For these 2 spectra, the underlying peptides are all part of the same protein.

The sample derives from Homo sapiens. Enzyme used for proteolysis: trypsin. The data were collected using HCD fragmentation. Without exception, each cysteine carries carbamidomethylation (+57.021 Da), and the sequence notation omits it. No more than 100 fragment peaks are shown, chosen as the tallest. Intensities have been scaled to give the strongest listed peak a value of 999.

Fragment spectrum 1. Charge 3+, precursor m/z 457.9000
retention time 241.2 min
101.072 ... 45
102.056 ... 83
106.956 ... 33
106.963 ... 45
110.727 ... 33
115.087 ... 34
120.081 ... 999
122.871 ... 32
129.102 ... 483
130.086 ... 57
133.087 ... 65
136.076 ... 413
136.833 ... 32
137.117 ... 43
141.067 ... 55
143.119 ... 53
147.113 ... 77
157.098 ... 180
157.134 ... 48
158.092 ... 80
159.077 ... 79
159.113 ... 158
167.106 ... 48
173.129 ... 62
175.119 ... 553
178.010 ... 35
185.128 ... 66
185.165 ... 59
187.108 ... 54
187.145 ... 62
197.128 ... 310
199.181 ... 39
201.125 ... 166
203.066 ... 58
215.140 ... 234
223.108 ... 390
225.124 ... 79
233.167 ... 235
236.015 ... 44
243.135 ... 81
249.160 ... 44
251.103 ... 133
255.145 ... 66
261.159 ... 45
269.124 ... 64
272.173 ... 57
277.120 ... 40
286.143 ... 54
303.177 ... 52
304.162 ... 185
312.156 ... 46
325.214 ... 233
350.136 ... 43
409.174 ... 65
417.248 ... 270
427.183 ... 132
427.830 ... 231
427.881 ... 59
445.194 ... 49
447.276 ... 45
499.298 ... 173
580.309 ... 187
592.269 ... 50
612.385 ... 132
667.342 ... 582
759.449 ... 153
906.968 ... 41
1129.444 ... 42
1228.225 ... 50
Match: ELSDFISYLQ(+0.98)R (0.99)
Peak assignments: a1 (102.056), imm(F) (120.081), imm(Y) (136.076), y1-17 (158.092), internal LS-28 (173.129), y1 (175.119), internal LS (201.125), internal SD (203.066), a2 (215.140), internal SY-28 (223.108), b2-18 (225.124), internal FI-28 (233.167), b2 (243.135), internal SY (251.103), internal FI (261.159), y2 (304.162), b3-18 (312.156), internal SDF (350.136), y3 (417.248), b4-18 (427.183), b4 (445.194), y4 (580.309), y5 (667.342)

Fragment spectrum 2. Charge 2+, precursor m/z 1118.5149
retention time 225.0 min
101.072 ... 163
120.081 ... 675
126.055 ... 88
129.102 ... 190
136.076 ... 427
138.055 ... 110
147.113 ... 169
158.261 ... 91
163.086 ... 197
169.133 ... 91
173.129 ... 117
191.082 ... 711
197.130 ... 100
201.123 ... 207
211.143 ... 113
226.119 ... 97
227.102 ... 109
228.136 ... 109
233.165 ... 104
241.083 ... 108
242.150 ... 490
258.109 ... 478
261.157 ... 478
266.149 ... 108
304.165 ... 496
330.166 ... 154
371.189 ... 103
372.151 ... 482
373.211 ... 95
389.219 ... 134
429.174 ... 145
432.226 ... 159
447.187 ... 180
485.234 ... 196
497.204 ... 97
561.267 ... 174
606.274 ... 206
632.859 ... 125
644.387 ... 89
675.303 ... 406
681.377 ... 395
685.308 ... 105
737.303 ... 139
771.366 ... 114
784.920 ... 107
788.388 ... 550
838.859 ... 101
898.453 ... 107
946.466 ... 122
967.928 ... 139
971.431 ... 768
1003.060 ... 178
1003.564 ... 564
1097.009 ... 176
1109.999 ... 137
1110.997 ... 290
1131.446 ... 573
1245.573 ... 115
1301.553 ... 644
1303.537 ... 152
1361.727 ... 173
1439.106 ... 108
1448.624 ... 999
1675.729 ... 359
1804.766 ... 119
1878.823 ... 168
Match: (+43.01)-FIQENIFGICPHMTEDNK (0.99)
Peak assignments: imm(Q) (101.072), imm(F) (120.081), y1-18 (129.102), y1 (147.113), a1 (163.086), b1 (191.082), internal NI (228.136), internal IQ (242.150), internal QE (258.109), y2 (261.157), b2 (304.165), internal IQE (371.189), internal QEN (372.151), b3 (432.226), internal IQEN (485.234), b4 (561.267), y5 (606.274), b5 (675.303), y6 (737.303), b6-17 (771.366), b6 (788.388), y8 (971.431), parent-17^2 (1109.999), y9 (1131.446), y11 (1301.553), y12 (1448.624), y14 (1675.729), y15 (1804.766)

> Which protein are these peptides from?
Protein disulfide-isomerase A3 (PDIA3, P30101).

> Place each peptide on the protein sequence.
FIQENIFGICPHMTEDNK (235-252), ELSDFISYLQR (472-482).

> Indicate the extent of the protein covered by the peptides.
29 of 505 residues covered (6%).